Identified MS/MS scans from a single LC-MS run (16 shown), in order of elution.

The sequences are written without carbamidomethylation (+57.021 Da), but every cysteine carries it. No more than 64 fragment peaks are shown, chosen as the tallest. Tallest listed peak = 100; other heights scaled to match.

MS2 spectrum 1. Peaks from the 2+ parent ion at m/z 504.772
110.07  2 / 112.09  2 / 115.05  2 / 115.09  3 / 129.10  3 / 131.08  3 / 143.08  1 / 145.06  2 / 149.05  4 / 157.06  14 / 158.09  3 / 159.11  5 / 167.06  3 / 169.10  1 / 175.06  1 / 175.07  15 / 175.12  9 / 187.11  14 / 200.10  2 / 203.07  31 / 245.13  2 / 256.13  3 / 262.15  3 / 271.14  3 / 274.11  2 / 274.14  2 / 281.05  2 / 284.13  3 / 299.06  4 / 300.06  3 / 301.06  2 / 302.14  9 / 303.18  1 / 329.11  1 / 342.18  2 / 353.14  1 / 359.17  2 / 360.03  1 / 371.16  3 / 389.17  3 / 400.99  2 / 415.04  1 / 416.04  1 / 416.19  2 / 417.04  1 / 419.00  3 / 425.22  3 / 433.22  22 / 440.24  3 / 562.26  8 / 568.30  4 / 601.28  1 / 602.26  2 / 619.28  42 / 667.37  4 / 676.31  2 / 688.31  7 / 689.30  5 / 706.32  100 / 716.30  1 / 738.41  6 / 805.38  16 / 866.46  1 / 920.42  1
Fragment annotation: H immonium at 110.07 | R-NH3 immonium at 112.09 | a2 at 115.09 | b2 at 143.08 | y1-NH3 at 158.09 | y1 at 175.12 | b3 at 271.14 | y3 at 303.18 | b4 at 342.18 | y8-NH3++ at 425.22 | y4 at 440.24 | y5 at 568.30 | y6 at 667.37 | y7 at 738.41 | y8 at 866.46
Candidates: {"AAQAVQHGAR": 0.90}
Likely co-fragmented peptide: SDVSGEGNSR (2+), giving b2 at 203.07 | y2 at 262.15 | b3 at 302.14 | b4 at 389.17 | y4 at 433.22 | y5 at 562.26 | y6 at 619.28 | y7 at 706.32 | y8 at 805.38

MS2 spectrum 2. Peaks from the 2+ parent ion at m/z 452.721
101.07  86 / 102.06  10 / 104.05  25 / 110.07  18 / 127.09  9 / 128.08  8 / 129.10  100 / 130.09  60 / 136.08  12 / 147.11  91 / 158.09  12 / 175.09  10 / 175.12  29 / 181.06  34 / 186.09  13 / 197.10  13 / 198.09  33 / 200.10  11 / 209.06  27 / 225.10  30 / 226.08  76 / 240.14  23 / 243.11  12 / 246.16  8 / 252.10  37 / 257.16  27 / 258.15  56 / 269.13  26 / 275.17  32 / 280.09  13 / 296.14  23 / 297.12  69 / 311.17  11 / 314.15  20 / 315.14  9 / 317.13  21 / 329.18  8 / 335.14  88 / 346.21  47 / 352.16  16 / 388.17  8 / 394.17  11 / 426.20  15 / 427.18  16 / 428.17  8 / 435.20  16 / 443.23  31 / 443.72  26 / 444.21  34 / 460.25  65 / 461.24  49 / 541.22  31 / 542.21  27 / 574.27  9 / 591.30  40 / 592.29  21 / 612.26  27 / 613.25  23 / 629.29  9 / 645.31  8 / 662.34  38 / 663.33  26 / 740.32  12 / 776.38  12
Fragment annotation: a1 at 101.07 | M immonium at 104.05 | y1-H2O at 129.10 | y1-NH3 at 130.09 | y1 at 147.11 | internal NA-CO at 158.09 | internal NA at 186.09 | internal AQ at 200.10 | b2-H2O at 225.10 | b2-NH3 at 226.08 | b2 at 243.11 | y2-H2O at 257.16 | y2-NH3 at 258.15 | y2 at 275.17 | b3-H2O at 296.14 | b3-NH3 at 297.12 | b3 at 314.15 | internal NAM at 317.13 | y3-NH3 at 329.18 | y3 at 346.21 | internal AMNA at 388.17 | b4-H2O at 427.18 | b4-NH3 at 428.17 | y4-NH3 at 443.23 | precursor-H2O++ at 443.72 | y4 at 460.25 | b5-H2O at 541.22 | b5-NH3 at 542.21 | y5-NH3 at 574.27 | y5 at 591.30 | b6-H2O at 612.26 | y6-NH3 at 645.31 | y6 at 662.34 | b7-H2O at 740.32 | y7 at 776.38
Candidates: {"QNAMNAQK": 0.99}

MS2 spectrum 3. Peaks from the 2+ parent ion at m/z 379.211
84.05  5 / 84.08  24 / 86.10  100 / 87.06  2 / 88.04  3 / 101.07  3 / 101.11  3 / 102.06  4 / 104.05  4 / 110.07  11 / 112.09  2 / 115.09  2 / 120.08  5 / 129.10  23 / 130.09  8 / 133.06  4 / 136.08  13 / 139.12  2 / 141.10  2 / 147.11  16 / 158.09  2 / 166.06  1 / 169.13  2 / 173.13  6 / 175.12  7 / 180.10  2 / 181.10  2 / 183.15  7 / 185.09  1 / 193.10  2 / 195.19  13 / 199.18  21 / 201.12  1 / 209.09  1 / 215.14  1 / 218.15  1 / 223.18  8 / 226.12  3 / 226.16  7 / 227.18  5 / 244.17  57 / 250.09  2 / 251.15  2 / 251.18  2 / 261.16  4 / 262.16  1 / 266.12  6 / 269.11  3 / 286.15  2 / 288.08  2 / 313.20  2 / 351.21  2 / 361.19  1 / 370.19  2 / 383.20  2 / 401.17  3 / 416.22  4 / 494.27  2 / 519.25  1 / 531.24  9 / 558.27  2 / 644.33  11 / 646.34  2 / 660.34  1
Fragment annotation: K-NH3 immonium at 84.08 | L/I immonium at 86.10 | D immonium at 88.04 | K immonium at 101.11 | y1-H2O at 129.10 | y1-NH3 at 130.09 | y1 at 147.11 | a2 at 199.18 | y2-H2O at 226.16 | b2 at 227.18 | y2 at 244.17 | internal DGD at 288.08 | internal LDGD at 401.17 | y4 at 416.22 | y5 at 531.24 | y6 at 644.33
Candidates: {"ILDGDPK": 0.98}

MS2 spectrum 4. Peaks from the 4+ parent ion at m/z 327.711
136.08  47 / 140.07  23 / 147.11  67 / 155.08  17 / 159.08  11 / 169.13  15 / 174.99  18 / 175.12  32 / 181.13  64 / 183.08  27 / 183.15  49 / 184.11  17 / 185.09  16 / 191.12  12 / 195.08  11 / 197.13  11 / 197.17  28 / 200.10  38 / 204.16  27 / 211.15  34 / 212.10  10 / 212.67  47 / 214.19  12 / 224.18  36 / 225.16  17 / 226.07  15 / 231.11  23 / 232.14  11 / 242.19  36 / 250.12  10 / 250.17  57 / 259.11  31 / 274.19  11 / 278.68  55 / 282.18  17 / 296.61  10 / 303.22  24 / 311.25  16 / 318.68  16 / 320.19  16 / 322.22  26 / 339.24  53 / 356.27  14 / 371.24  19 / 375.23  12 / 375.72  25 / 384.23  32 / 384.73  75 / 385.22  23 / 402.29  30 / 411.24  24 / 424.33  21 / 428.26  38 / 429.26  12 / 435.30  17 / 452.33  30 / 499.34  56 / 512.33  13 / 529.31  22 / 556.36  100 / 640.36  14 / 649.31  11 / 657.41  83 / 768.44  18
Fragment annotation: y1 at 147.11 | internal GP at 155.08 | internal TG at 159.08 | internal PV-CO at 169.13 | internal IP-CO at 183.15 | internal PV at 197.13 | internal AQ at 200.10 | internal IP at 211.15 | a2 at 214.19 | b2-H2O at 224.18 | b2-NH3 at 225.16 | b2 at 242.19 | y4++ at 250.17 | y5++ at 278.68 | internal PIA at 282.18 | y2 at 303.22 | a3 at 311.25 | b3-NH3 at 322.22 | b3 at 339.24 | y7-H2O++ at 384.23 | y7-NH3++ at 384.73 | y3 at 402.29 | a4 at 424.33 | b4-NH3 at 435.30 | b4 at 452.33 | y4 at 499.34 | y5 at 556.36 | y6 at 657.41 | y7-NH3 at 768.44
Candidates: {"KIPIAQTGPVRK": 0.99}

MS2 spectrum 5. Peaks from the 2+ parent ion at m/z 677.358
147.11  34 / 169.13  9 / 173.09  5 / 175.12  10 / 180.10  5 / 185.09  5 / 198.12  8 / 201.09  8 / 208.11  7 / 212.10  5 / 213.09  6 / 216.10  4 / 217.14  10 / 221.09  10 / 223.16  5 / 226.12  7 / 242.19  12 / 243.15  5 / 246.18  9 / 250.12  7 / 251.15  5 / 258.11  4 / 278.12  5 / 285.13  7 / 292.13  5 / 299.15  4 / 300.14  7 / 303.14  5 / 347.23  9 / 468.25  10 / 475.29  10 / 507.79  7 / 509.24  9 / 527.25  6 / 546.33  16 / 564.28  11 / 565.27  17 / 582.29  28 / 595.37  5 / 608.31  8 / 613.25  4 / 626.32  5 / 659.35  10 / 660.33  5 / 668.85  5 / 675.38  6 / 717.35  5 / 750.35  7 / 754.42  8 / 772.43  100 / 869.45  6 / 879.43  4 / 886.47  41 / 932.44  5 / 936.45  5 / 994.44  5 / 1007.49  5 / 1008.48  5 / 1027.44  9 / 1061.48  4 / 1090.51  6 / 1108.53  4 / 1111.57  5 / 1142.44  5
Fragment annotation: y1 at 147.11 | internal AT at 173.09 | internal EA at 201.09 | internal NP at 212.10 | internal IK at 242.19 | internal KN at 243.15 | y2 at 246.18 | internal EAG at 258.11 | y3 at 347.23 | b4 at 468.25 | y5 at 475.29 | y10++ at 507.79 | internal PEAGAT at 527.25 | y6 at 546.33 | b5-H2O at 564.28 | b5-NH3 at 565.27 | b5 at 582.29 | precursor-NH3++ at 668.85 | y7 at 675.38 | y8-H2O at 754.42 | y8 at 772.43 | y9-NH3 at 869.45 | b8 at 879.43 | y9 at 886.47 | b9 at 936.45 | b10 at 1007.49 | b11-H2O at 1090.51 | b11 at 1108.53
Candidates: {"[Gln->pyro-Glu]-QDIKNPEAGATVK": 0.99}

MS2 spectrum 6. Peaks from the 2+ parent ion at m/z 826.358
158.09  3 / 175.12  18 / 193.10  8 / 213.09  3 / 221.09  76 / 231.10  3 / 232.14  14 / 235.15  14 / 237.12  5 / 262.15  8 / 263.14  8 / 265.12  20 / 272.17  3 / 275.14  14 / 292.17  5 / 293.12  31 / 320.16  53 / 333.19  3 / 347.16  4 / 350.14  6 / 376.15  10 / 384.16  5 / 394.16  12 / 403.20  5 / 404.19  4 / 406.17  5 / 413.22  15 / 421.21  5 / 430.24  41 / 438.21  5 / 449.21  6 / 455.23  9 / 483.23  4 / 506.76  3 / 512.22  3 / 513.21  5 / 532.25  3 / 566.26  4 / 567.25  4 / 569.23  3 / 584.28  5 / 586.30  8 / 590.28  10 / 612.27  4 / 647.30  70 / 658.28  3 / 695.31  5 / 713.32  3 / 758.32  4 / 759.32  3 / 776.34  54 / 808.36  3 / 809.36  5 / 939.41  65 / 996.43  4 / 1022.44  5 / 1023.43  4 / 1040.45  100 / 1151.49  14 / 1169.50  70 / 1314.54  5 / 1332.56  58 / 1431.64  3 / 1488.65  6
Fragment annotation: y1-NH3 at 158.09 | y1 at 175.12 | a2 at 193.10 | internal ET-H2O at 213.09 | b2 at 221.09 | internal ET at 231.10 | internal VY-CO at 235.15 | internal TY-CO at 237.12 | y2 at 262.15 | internal VY at 263.14 | internal TY at 265.12 | a3 at 292.17 | internal YE at 293.12 | b3 at 320.16 | y3 at 333.19 | internal YEG at 350.14 | internal YET at 394.16 | y4-NH3 at 413.22 | y4 at 430.24 | internal GVYE at 449.21 | a4 at 455.23 | b4 at 483.23 | a5 at 584.28 | y5 at 590.28 | b5 at 612.27 | y6 at 647.30 | y11-NH3++ at 658.28 | b6-H2O at 695.31 | b6 at 713.32 | y7-H2O at 758.32 | y7-NH3 at 759.32 | y7 at 776.34 | y8 at 939.41 | y9-H2O at 1022.44 | y9-NH3 at 1023.43 | y9 at 1040.45 | y10-H2O at 1151.49 | y10 at 1169.50 | y11-H2O at 1314.54 | y11 at 1332.56 | y12 at 1431.64 | y13 at 1488.65
Candidates: {"YGVYETYEGCPASR": 0.99}

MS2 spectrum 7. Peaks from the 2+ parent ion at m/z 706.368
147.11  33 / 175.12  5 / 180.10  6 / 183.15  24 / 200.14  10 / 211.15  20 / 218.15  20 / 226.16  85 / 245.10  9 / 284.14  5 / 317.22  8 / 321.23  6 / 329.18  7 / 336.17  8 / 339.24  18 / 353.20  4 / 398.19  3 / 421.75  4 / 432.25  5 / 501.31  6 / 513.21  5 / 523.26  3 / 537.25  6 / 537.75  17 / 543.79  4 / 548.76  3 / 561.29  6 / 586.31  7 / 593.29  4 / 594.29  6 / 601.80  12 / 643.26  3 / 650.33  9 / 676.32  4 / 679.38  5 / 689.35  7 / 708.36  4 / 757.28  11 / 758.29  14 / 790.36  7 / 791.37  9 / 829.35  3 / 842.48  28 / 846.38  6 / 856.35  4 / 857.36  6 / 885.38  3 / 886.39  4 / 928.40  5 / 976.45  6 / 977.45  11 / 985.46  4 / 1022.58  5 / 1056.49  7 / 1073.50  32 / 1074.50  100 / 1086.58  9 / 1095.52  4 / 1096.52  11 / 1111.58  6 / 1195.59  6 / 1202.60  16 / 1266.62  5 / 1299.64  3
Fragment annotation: y1 at 147.11 | a2 at 183.15 | y2-H2O at 200.14 | b2 at 211.15 | y2 at 218.15 | y3 at 317.22 | b3-H2O at 321.23 | b3 at 339.24 | internal PWN at 398.19 | y4 at 432.25 | internal PWND at 513.21 | y9++ at 537.25 | y5 at 561.29 | y6 at 676.32 | internal PWNDED at 757.28 | y7 at 790.36 | y8 at 976.45 | y9 at 1073.50 | b9 at 1095.52
Candidates: {"LPKPWNDEDVAK": 0.99}

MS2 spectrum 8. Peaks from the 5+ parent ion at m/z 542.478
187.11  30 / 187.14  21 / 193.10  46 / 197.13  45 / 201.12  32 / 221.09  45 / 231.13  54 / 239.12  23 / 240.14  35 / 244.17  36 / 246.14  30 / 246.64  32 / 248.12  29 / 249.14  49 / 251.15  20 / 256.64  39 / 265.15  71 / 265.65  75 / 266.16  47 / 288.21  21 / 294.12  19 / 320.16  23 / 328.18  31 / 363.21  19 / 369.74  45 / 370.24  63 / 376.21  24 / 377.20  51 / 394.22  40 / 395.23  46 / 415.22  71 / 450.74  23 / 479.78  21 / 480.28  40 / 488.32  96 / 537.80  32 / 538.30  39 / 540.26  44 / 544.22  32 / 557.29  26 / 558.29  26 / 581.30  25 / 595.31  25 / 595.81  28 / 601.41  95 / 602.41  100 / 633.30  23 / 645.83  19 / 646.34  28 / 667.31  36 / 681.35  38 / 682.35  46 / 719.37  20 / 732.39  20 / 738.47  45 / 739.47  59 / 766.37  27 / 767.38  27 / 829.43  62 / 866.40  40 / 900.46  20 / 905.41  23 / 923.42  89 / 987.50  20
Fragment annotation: b2-NH3 at 249.14 | y2 at 288.21 | y6++ at 369.74 | b3-H2O at 376.21 | b3-NH3 at 377.20 | b3 at 394.22 | y8++ at 479.78 | y4 at 488.32 | b4-NH3 at 540.26 | b4 at 557.29 | y5 at 601.41 | y6 at 738.47
Candidates: {"KHQYPVEEHTVATDDGYHLTVLR": 0.90}

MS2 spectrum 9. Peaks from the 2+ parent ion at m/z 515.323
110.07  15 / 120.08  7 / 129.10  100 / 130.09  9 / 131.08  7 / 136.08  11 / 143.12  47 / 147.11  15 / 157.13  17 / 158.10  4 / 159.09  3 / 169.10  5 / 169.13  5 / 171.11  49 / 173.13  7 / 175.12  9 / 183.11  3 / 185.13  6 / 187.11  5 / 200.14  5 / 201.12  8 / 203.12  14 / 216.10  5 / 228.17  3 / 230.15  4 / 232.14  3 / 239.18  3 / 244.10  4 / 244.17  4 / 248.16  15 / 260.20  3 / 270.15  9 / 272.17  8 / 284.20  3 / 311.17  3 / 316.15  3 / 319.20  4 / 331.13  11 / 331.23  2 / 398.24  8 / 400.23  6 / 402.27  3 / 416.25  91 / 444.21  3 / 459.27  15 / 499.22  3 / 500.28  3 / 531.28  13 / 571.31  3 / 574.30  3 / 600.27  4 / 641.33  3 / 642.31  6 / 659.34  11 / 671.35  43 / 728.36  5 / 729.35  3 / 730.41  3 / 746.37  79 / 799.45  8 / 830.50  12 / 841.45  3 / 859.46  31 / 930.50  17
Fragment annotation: y1-H2O at 129.10 | y1-NH3 at 130.09 | y1 at 147.11 | b2-NH3 at 183.11 | b2 at 200.14 | y2 at 260.20 | b3-NH3 at 270.15 | y3 at 331.23 | y4 at 402.27 | y8 at 830.50
Candidates: {"AKSDLLAALK": 0.90}

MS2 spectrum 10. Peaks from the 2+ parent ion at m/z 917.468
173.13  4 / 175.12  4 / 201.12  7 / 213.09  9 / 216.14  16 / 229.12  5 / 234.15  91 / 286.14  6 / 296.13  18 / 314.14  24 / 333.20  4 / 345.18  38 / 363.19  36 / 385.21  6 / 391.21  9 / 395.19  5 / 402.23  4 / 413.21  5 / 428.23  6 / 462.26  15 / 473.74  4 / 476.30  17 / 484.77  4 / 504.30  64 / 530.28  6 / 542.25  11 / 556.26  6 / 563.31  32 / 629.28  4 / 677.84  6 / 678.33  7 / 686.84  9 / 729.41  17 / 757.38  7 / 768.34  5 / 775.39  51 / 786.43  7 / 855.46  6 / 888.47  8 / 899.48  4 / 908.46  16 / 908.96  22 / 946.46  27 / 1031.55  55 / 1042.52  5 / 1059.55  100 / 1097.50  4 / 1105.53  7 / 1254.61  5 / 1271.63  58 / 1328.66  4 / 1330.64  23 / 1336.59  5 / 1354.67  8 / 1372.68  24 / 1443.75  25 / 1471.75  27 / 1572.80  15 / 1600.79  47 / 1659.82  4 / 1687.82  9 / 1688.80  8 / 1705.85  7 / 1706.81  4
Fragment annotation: internal TV-CO at 173.13 | internal TV at 201.12 | internal PD at 213.09 | y2-H2O at 216.14 | internal VE at 229.12 | y2 at 234.15 | internal PDT-H2O at 296.13 | internal PDT at 314.14 | y3-H2O at 345.18 | y3 at 363.19 | b3 at 391.21 | internal PDTV at 413.21 | y4 at 462.26 | b8++ at 473.74 | a4 at 476.30 | b4 at 504.30 | b9++ at 530.28 | internal PDTVE at 542.25 | internal PQGCL at 556.26 | y5 at 563.31 | internal PDTVES at 629.28 | b12-H2O++ at 677.84 | y6 at 678.33 | b12++ at 686.84 | b6 at 729.41 | y7-H2O at 757.38 | y7 at 775.39 | b7 at 786.43 | y8 at 888.47 | precursor-H2O++ at 908.46 | precursor-NH3++ at 908.96 | b8 at 946.46 | a9 at 1031.55 | b9-NH3 at 1042.52 | b9 at 1059.55 | y10 at 1105.53 | b11-NH3 at 1254.61 | b11 at 1271.63 | y12 at 1330.64 | b12-H2O at 1354.67 | b12 at 1372.68 | a13 at 1443.75 | b13 at 1471.75 | a14 at 1572.80 | b14 at 1600.79 | y15-H2O at 1659.82 | b15 at 1687.82
Candidates: {"RYALPQGCLPDTVESK": 0.99}

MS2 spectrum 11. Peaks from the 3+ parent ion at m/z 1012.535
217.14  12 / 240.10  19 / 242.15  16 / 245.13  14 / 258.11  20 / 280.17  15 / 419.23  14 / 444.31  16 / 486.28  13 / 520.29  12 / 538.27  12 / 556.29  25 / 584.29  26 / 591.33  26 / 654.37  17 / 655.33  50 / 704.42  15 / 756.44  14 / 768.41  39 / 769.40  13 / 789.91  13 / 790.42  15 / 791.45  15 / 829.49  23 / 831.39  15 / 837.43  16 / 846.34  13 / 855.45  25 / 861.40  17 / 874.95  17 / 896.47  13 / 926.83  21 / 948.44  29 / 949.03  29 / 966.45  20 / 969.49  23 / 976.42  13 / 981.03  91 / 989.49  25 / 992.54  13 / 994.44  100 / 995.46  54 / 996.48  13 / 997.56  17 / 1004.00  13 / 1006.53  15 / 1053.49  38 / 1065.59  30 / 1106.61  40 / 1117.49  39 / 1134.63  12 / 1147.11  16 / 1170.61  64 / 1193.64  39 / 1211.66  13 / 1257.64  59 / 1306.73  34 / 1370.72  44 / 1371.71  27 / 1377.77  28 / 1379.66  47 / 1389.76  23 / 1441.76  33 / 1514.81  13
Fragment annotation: b2-H2O at 240.10 | b2 at 258.11 | y4++ at 280.17 | y3 at 444.31 | y13++ at 756.44 | y23+++ at 926.83 | precursor-H2O+++ at 1006.53 | y18++ at 1065.59 | y19++ at 1147.11 | y23++ at 1389.76
Candidates: {"EQPFLQYHTHKDGVLVINIEDDRIR": 0.90}
Likely co-fragmented peptide: IVSM[Oxidation]HALSPIVYM[Oxidation]NYVR (2+), giving b5 at 584.29 | b6 at 655.33 | b7 at 768.41 | b8 at 855.45 | y6 at 861.40 | y9 at 1170.61 | y10 at 1257.64 | y11 at 1370.72 | y12 at 1441.76

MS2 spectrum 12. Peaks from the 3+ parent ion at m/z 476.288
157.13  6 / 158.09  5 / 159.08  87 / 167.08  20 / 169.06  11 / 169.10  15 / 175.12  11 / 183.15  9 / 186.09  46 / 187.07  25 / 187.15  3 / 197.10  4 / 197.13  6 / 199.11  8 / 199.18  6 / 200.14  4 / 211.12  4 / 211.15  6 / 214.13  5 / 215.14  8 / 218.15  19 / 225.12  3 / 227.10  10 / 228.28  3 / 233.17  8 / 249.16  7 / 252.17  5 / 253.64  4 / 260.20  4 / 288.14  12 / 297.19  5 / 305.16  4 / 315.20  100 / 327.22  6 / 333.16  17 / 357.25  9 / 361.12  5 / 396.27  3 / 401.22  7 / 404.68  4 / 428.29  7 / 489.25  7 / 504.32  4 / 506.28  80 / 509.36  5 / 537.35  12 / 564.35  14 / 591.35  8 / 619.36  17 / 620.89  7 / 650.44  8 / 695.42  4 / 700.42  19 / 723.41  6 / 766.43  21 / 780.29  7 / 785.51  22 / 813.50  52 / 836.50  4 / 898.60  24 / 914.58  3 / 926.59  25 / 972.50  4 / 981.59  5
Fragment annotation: a2 at 159.08 | b2-H2O at 169.06 | b2 at 187.07 | y2-H2O at 200.14 | y2 at 218.15 | y3-H2O at 297.19 | y3 at 315.20 | y4 at 428.29 | y10++ at 564.35 | y5 at 591.35 | y11++ at 620.89 | a7 at 695.42 | b7 at 723.41 | b8 at 836.50 | y8 at 914.58
Candidates: {"DAIGRPIIYIPAK": 0.99}
Likely co-fragmented peptide: ANFLPSFR (2+), giving y1 at 175.12 | b2 at 186.09 | b3 at 333.16 | y4 at 506.28 | y5 at 619.36 | y6 at 766.43

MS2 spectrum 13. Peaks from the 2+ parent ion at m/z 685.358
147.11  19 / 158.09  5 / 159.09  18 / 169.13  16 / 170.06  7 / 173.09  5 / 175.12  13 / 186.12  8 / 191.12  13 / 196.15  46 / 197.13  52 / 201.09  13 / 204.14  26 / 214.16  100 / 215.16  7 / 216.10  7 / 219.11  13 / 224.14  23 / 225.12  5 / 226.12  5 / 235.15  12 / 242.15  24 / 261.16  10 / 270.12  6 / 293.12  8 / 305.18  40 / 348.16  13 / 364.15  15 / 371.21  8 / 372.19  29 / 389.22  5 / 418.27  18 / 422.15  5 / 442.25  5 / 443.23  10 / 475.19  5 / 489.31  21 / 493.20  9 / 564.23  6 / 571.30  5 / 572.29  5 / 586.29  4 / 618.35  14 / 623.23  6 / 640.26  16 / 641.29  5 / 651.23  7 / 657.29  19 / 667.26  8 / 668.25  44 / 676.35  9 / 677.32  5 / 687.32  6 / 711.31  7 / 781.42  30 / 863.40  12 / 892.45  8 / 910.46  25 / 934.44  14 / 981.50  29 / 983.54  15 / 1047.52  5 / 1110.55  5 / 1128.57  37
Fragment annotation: y1 at 147.11 | internal AE-CO at 173.09 | y2-H2O at 186.12 | internal FA-CO at 191.12 | internal AE at 201.09 | y2 at 204.14 | a2 at 214.16 | internal FA at 219.11 | b2-H2O at 224.14 | b2-NH3 at 225.12 | b2 at 242.15 | internal EY at 293.12 | y3 at 305.18 | internal FAE at 348.16 | internal AEY at 364.15 | b3-H2O at 371.21 | b3-NH3 at 372.19 | b3 at 389.22 | y4 at 418.27 | b4-H2O at 442.25 | b4-NH3 at 443.23 | y5 at 489.31 | internal AEYE at 493.20 | y6 at 618.35 | precursor-H2O++ at 676.35 | y7 at 781.42 | b7-H2O at 863.40 | y8-H2O at 892.45 | y8 at 910.46 | b8-H2O at 934.44 | y9 at 981.50 | b9-H2O at 1047.52 | y10-H2O at 1110.55 | y10 at 1128.57
Candidates: {"QIFAEYEALTGK": 0.99}

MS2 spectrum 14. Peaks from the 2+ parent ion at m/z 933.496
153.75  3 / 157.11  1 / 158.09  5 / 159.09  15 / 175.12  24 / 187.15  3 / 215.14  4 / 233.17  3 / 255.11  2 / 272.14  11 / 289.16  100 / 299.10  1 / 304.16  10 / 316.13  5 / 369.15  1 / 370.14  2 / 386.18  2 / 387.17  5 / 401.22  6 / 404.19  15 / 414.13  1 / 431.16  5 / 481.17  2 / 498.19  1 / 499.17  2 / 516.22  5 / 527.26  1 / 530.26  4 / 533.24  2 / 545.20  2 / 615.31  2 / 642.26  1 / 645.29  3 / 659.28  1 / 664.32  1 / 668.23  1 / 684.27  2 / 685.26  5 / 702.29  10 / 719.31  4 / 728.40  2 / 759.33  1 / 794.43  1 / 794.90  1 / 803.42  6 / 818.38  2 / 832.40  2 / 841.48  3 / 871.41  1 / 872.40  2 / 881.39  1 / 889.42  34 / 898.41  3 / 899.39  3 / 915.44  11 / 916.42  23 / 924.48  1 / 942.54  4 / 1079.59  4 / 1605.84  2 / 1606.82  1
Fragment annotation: y1-H2O at 157.11 | y1-NH3 at 158.09 | y1 at 175.12 | a2 at 233.17 | y2 at 304.16 | y5 at 615.31 | y6 at 728.40 | y14-NH3++ at 794.90 | y14++ at 803.42 | y7 at 841.48 | y8 at 942.54 | y9 at 1079.59 | y14 at 1605.84
Candidates: {"LFPDSNLHTIIVPDER": 0.99}

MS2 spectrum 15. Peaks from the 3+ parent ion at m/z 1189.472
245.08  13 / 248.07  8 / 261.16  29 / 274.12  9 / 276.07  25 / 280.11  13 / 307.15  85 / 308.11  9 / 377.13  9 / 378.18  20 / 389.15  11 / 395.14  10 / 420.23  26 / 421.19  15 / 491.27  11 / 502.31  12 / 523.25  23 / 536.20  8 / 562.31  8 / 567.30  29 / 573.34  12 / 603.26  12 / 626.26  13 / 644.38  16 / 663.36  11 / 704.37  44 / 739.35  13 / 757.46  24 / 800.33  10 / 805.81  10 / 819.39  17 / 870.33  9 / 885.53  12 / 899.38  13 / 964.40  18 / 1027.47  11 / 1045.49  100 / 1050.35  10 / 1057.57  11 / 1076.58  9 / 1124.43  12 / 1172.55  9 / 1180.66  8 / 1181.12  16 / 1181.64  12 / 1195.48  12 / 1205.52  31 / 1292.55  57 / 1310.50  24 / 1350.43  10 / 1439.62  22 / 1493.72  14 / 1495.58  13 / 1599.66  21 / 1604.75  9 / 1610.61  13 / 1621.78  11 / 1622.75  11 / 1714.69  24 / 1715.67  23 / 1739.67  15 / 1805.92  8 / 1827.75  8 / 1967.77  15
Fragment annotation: internal DE at 245.08 | internal SC at 248.07 | b2 at 261.16 | internal LC at 274.12 | internal CD at 276.07 | internal CF-CO at 280.11 | y2 at 307.15 | internal CF at 308.11 | internal CFS-H2O at 377.13 | internal LCD at 389.15 | internal CFS at 395.14 | y3 at 420.23 | b3 at 421.19 | y8++ at 523.25 | y4 at 567.30 | y9++ at 603.26 | internal PEDHF at 626.26 | y5 at 704.37 | internal PEDHFL at 739.35 | y12++ at 800.33 | b14++ at 805.81 | y6 at 819.39 | b15++ at 870.33 | b8 at 964.40 | y8-H2O at 1027.47 | y8 at 1045.49 | b9 at 1124.43 | b10 at 1195.48 | y9 at 1205.52 | y10 at 1292.55 | b11 at 1310.50 | y11 at 1439.62 | b13 at 1495.58 | y12 at 1599.66 | b14 at 1610.61 | y13 at 1714.69 | b15 at 1739.67 | y14 at 1827.75 | b17 at 1967.77
Candidates: {"FLCDGSFHCADGQDELDCFSCPEDHFLCK": 0.99}

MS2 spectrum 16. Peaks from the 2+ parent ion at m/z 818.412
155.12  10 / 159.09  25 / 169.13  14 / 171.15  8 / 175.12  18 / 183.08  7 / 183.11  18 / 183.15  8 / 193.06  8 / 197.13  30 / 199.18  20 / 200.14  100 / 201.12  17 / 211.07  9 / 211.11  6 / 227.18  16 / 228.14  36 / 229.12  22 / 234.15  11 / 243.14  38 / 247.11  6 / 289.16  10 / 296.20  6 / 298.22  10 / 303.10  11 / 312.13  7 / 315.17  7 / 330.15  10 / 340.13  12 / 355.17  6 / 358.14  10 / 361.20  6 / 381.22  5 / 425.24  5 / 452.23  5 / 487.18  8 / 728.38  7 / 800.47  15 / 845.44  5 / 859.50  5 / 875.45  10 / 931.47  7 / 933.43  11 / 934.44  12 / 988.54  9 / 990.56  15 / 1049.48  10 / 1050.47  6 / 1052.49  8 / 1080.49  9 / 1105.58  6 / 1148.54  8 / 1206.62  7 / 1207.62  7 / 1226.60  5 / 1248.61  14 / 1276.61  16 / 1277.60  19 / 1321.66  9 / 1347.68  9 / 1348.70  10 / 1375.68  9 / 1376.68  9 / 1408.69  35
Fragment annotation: a2 at 200.14 | b2-NH3 at 211.11 | b2 at 228.14 | y2-H2O at 243.14 | internal PVV at 296.20 | b3 at 315.17 | internal PVVE at 425.24 | y7 at 859.50 | b8 at 933.43 | y8 at 990.56 | a9 at 1052.49 | b9 at 1080.49 | y9 at 1105.58 | y10 at 1206.62 | y10 M+1 at 1207.62 | a11 at 1248.61 | b11 at 1276.61 | b11 M+1 at 1277.60 | y11 at 1321.66 | a12 at 1347.68 | b12 at 1375.68 | y12 at 1408.69
Candidates: {"NLSDTDMRFPVVEI": 0.99}

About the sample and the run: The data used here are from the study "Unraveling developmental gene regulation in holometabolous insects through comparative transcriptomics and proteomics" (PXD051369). The specimen is from Bombyx mori. Sample conditions: material: whole animal; time: egg, freshly laid (white); stage: egg. The peptides come from proteins digested with trypsin. Instrument and fragmentation method: Orbitrap Exploris 480, HCD.